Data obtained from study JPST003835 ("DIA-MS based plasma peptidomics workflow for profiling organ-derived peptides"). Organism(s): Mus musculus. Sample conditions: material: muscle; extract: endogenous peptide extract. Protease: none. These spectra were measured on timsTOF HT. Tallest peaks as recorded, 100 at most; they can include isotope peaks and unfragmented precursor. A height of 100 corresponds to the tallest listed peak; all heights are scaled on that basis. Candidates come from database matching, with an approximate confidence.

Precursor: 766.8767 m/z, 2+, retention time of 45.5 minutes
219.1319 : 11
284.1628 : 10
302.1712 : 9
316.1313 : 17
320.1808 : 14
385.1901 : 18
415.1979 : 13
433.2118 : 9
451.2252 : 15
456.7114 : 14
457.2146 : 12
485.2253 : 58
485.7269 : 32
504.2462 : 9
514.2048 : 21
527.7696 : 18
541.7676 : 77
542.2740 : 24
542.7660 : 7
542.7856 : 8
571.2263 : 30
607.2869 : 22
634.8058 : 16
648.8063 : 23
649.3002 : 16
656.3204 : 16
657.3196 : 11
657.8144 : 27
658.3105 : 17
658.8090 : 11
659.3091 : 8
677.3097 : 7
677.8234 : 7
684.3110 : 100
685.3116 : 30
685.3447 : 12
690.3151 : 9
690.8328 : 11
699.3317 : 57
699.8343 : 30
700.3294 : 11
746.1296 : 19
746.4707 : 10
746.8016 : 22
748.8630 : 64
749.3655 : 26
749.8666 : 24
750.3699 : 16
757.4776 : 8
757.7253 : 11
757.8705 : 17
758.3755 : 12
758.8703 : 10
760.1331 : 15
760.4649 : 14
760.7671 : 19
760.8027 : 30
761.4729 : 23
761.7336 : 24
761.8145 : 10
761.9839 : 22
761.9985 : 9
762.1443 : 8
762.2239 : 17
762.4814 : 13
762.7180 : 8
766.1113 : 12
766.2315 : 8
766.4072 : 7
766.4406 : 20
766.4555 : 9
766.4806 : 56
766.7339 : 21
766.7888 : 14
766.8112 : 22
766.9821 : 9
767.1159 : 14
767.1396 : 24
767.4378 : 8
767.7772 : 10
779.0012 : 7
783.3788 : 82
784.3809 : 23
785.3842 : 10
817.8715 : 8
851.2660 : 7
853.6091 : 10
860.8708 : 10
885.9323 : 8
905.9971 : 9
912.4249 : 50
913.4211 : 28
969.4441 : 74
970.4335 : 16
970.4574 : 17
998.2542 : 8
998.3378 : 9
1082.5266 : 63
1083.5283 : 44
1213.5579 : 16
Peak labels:
y2+ +TV: 219.1319
y3+ +T: 320.1808
y4+ +M: 451.2252
b4+: 514.2048
b5+ +G: 571.2263
b6+ +I: 684.3110
b7+ +V: 783.3788
b8+ +E: 912.4249
b8++: 456.7114
b9+ +G: 969.4441
b9++: 485.2253
b10+ +L: 1082.5266
b10++: 541.7676
b11+ +M: 1213.5579
b11++: 607.2869
b12++ +T: 657.8144
y3-H2O+: 302.1712
y4-H2O+: 433.2118
b12-H2O++: 648.8063
b13-H2O++: 699.3317
a6+: 656.3204
p-H2O++: 757.8705
b8++ 13C: 457.2146
b9++ 13C: 485.7269
b10++ 13C: 542.2740
a6+ 13C: 657.3196
b12++ 13C: 658.3105
b12++ 13C2: 658.8090
b12++ 13C3: 659.3091
b6+ 13C: 685.3116
b13-H2O++ 13C: 699.8343
b13-H2O++ 13C2: 700.3294
p-H2O++ 13C: 758.3755
p-H2O++ 13C2: 758.8703
b7+ 13C: 784.3809
b7+ 13C2: 785.3842
b8+ 13C: 913.4211
b10+ 13C: 1083.5283
Interpretation: HDNFGIVEGLMTTV
Estimated confidence: near certain
Molecular formula: C67H105N17O22S; Bond coverage: 9 of 13; Residues the ladder does not order: H1-F4, T13-V14